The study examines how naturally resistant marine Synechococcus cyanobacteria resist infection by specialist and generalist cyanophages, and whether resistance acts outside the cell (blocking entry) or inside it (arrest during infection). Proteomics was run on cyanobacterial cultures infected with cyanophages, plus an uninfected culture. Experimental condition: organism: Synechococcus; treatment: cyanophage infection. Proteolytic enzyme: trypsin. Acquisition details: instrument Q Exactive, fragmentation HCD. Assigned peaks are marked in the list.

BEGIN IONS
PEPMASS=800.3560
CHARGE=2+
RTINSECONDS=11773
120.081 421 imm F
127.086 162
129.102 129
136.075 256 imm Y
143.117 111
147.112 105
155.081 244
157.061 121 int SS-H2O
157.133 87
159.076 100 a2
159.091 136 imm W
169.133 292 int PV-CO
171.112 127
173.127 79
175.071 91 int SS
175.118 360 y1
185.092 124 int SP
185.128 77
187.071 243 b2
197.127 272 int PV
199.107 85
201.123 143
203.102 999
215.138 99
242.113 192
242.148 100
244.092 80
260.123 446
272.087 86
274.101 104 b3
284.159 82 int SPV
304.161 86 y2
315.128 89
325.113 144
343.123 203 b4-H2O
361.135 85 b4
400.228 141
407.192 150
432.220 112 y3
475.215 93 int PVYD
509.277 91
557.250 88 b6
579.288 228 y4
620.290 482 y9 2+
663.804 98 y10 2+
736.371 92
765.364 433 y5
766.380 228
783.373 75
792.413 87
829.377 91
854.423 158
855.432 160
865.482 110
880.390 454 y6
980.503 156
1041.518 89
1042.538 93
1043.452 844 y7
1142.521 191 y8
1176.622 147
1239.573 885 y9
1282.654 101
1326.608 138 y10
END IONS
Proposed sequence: AN(+0.98)SSPVYDWFQER
Conf.: almost certain
Modified residues: deamidation on N2; Monoisotopic mass: 1598.7001 Da; Precursor error: -1.7 ppm; Cleavages seen: 11 of 12; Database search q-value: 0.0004